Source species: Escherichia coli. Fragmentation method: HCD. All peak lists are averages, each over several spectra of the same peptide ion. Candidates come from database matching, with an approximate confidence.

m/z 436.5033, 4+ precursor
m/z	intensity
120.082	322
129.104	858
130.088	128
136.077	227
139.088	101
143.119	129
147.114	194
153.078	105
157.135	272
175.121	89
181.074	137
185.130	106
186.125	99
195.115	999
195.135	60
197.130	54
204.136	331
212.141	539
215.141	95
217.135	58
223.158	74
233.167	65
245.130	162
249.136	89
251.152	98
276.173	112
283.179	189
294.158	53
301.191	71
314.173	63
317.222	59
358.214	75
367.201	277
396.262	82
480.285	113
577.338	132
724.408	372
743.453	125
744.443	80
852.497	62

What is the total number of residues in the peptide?
It has 14 residues.

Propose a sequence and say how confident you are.
1) KM(+15.99)A(+42.05)LELFKPFIYGK (99%)

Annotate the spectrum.
195.115  b3^2
129.104  y1-H2O
212.141  b2-CH4SO
724.408  y6
204.136  y2
120.082  imm F
367.201  y3
136.077  imm Y
147.114  y1
245.130  internal PF
130.088  y1-NH3
480.285  y4
276.173  internal FK
186.125  y2-H2O
744.443  b6
358.214  internal PFI
852.497  y7
217.135  internal PF-CO